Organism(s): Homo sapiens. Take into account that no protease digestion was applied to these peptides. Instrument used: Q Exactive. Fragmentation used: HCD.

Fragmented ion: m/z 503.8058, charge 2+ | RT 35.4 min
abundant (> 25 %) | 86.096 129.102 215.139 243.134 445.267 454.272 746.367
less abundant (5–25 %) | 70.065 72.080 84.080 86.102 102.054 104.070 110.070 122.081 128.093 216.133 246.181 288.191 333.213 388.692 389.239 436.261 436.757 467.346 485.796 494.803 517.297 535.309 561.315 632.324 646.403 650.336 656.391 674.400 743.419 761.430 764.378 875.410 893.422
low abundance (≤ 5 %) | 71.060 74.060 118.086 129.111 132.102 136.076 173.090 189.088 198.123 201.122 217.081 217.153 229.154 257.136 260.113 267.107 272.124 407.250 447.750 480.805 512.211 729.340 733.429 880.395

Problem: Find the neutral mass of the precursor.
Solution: Result 1005.597 Da; calc: (m/z − 1.00728) × 2.

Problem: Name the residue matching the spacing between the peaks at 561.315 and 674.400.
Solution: The separation is 113.085, consistent with leucine or isoleucine (L/I) at residue mass 113.084.

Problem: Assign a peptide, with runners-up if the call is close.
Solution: REFKLSKV (confident)

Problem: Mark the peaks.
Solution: {"y1": 118.086, "y2": 246.181, "y3": 333.213, "b4": 561.315, "b5": 674.400, "b6": 761.430, "b7(2+)": 445.267, "y2-NH3": 229.154, "y4-NH3(2+)": 215.139, "b5-H2O": 656.391, "b6-H2O": 743.419, "b7-H2O(2+)": 436.261, "b7-NH3(2+)": 436.757, "a1": 129.111, "a5": 646.403, "precursor-H2O(2+)": 494.803, "int SK-H2O": 198.123, "int LS": 201.122, "int SK": 216.133, "immonium V": 72.080, "immonium K-NH3": 84.080, "immonium L/I": 86.096, "immonium E": 102.054}

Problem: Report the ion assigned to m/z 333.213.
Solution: What appears at m/z 333.213 is y3, namely the last 3 residues (SKV), charge 1+.

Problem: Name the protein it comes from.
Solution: Transferrin receptor protein 1 (TFRC, P02786), residues 174 to 181.